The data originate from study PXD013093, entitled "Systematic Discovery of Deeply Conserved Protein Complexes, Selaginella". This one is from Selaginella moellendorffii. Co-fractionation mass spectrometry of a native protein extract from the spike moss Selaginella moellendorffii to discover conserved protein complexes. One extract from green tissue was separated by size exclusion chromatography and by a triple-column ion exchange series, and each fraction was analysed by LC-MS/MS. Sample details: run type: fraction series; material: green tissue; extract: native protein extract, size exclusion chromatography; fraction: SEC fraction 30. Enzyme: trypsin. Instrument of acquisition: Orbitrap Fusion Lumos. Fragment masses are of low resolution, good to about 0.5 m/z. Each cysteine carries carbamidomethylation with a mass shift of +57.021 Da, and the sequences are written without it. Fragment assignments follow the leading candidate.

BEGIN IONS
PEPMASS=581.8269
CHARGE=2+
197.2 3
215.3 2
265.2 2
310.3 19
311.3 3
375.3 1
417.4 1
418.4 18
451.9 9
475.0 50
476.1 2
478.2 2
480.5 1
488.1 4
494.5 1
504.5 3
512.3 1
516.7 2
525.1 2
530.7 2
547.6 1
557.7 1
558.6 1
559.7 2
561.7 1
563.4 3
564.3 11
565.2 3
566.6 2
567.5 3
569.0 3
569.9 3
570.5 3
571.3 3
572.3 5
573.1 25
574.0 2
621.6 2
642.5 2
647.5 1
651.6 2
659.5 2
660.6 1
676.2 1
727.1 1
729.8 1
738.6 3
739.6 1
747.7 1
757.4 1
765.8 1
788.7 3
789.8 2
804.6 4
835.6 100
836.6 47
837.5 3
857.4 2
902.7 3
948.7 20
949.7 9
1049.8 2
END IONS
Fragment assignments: b2-H2O at 197.2, b3-H2O at 310.3, y7^2 at 418.4, y8^2 at 475.0, y4 at 504.5, precursor-H2O^2 at 573.1, y6 at 738.6, y6 M+1 at 739.6, b7 at 788.7, b7 M+1 at 789.8, y7 at 835.6, y7 M+1 at 836.6, y8 at 948.7, y8 M+1 at 949.7
Possible identities: {"LTLPSFESLR": 0.99}
Mods: none
Elemental formula: C53H87N13O16
Intensity explained: 73%
Cleavages seen: 5 of 9
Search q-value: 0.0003